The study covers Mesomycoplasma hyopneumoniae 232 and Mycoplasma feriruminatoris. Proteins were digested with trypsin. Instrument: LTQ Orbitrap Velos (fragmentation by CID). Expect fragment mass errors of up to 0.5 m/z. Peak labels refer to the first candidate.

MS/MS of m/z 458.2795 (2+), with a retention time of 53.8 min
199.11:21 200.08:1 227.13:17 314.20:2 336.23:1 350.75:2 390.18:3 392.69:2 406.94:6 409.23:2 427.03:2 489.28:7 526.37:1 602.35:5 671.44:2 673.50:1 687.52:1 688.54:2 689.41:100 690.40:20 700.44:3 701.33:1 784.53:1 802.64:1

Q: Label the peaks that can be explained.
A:
390.18  y3
489.28  y4
602.35  y5
689.41  y6
227.13  b2
314.20  b3
526.37  b5
409.23  b4-H2O
199.11  a2
690.40  y6 isotope

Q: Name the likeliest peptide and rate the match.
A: LISLVNEK - 99%

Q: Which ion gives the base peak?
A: For m/z 689.41, the assignment is y6: the last 6 residues (SLVNEK), charge 1+.

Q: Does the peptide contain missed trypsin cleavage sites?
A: No missed cleavages.

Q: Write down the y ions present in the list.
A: y3, y4, y5 and y6.